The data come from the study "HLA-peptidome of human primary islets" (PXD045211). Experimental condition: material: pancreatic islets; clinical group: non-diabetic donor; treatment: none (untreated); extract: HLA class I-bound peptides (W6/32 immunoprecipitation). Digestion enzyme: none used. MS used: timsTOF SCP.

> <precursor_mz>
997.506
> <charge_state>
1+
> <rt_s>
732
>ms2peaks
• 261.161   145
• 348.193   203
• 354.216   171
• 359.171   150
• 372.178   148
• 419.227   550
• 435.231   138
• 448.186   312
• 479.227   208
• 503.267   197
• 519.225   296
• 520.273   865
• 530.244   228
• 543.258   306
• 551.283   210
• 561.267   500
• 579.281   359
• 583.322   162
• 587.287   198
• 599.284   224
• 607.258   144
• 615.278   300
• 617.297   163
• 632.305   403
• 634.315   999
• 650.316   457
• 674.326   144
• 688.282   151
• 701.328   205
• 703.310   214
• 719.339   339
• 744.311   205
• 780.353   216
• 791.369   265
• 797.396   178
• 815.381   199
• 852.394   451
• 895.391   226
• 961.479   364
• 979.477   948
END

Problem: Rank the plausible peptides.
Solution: LSYNTASNK
Confidence in the match: high

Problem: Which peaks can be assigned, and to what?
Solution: 634.315 is y(6), 979.477 is parent-H2O, 520.273 is y(5), 419.227 is y(4), 561.267 is b(5)-H2O, 650.316 is b(6), 632.305 is b(6)-H2O, 579.281 is b(5), 719.339 is b(7)-H2O, 780.353 is y(7)-NH3, 551.283 is a(5), 348.193 is y(3), 503.267 is y(5)-NH3, 797.396 is y(7), 617.297 is y(6)-NH3, 261.161 is y(2)